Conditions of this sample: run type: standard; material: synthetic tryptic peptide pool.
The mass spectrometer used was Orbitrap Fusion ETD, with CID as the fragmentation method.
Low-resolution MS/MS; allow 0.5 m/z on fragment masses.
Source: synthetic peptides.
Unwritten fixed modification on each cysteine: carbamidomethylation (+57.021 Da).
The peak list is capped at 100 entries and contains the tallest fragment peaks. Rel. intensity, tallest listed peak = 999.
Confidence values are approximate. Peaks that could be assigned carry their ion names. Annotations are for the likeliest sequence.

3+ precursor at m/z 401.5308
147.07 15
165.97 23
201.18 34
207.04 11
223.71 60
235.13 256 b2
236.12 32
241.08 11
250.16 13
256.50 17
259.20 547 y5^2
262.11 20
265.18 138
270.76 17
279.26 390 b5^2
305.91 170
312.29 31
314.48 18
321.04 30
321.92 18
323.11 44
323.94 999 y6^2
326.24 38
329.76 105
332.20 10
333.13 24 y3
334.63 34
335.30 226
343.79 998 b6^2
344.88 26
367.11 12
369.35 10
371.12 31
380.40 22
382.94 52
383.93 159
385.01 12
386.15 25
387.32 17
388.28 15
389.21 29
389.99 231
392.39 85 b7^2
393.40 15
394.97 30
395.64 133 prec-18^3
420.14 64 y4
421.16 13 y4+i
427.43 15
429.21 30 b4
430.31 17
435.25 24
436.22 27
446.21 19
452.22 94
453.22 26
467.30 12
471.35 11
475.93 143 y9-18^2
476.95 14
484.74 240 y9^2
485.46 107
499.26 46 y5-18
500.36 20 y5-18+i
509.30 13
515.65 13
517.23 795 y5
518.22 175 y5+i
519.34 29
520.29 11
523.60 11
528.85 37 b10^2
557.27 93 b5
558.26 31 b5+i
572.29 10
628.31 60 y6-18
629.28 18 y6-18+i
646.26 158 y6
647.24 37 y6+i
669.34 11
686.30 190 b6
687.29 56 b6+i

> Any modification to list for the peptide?
No reportable modification.

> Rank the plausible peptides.
PHPPQEPSADK, probability 99%